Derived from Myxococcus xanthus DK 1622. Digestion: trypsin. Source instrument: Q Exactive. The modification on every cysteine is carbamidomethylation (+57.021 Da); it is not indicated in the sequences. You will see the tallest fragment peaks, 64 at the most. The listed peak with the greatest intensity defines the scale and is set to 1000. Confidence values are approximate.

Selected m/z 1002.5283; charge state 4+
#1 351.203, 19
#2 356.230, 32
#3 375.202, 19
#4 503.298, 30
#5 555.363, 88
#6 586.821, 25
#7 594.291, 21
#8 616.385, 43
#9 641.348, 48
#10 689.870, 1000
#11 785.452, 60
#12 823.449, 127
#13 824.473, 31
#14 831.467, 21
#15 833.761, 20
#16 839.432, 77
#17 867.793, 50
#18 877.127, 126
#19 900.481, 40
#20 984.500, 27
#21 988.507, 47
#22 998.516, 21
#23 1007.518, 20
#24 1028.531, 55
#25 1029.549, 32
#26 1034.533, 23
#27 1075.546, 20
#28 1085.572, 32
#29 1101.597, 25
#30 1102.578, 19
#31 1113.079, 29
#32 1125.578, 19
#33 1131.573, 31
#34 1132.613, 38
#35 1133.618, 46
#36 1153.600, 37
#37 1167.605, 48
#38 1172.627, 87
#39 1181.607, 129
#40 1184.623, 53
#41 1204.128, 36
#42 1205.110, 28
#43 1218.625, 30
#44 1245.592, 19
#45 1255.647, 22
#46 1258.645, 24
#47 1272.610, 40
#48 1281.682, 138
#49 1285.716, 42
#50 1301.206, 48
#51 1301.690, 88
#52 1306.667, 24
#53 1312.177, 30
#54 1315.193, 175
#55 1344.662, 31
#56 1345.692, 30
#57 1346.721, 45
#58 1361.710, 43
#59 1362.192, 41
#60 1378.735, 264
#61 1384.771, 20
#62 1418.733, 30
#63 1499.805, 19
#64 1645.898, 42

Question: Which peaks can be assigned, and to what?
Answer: y5 at 555.363, y7 at 785.452, y8 at 900.481, y9 at 1028.531, y11 at 1184.623, y12 at 1281.682, y12^2 at 641.348, y13 at 1378.735, y13^2 at 689.870, y16 at 1645.898, y16^2 at 823.449, y22^2 at 1153.600, y23^2 at 1204.128, b3 at 356.230, b4 at 503.298, b5 at 616.385, b8 at 988.507, b9 at 1101.597, b10 at 1172.627, b10^2 at 586.821, b11 at 1285.716, b13 at 1499.805, b17^2 at 984.500, b20^2 at 1113.079, b21^2 at 1181.607, b23^2 at 1258.645, b23^3 at 839.432, b24^2 at 1315.193, b24^3 at 877.127, y11-17 at 1167.605, b24-17^2 at 1306.667, int PPGV at 351.203, int VQF at 375.202, int PPGVQD at 594.291

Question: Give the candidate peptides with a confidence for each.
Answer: KVQFIQEDLAIVDTTHEVTGHPGLPPGVQDTEPGLLR
Match probability: 0.99

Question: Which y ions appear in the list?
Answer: y5, y7, y8, y9, y11, y12, y13, y16, y22 and y23.

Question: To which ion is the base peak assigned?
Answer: Ion: y13^2. m/z: 689.870. Corresponds to the last 13 residues (PPGVQDTEPGLLR), charge 2+.

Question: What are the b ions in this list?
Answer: b3, b4, b5, b8, b9, b10, b11, b13, b17, b20, b21, b23 and b24.

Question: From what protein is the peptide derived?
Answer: DUF4440 domain-containing protein (MXAN_4269, Q1D4H9), residues 99 to 135.